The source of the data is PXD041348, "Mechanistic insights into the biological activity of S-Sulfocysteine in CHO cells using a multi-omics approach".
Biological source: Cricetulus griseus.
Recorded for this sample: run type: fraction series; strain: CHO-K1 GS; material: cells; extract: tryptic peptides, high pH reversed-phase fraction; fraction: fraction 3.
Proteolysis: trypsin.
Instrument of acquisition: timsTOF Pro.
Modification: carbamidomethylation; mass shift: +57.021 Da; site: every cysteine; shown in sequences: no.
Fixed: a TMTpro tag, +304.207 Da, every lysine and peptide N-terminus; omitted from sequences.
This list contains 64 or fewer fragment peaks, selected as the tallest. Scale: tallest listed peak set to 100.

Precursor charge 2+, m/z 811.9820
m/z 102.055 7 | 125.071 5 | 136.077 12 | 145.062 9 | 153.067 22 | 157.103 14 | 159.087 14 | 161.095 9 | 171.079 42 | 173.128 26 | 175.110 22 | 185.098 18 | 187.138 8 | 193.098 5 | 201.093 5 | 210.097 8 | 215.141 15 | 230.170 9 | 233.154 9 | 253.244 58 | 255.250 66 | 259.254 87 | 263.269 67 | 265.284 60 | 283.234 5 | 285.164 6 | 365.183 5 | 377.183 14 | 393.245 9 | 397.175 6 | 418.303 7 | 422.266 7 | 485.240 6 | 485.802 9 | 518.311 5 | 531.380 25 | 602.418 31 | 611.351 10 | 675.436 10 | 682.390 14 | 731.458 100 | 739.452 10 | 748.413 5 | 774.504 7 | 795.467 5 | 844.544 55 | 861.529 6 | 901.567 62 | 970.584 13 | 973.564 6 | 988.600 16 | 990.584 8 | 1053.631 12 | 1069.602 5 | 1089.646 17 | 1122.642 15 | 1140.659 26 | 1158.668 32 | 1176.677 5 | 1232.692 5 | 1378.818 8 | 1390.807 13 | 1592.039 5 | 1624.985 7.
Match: LIAELGSTSITTL
ID confidence: 99%
Runners-up: none found
PTMs: only the fixed ones; Explained intensity: 32%; Backbone bonds with an ion: 9 of 12; Taxon: Cricetulus griseus
Explained peaks:
b2: 531.38
b3: 602.42
b4: 731.46
b5: 844.54
b6: 901.57
b7: 988.60
b8: 1089.65
b9: 1176.68
b11: 1390.81
y2-18: 215.14
b7-18: 970.58
b9-18: 1158.67
immonium E: 102.06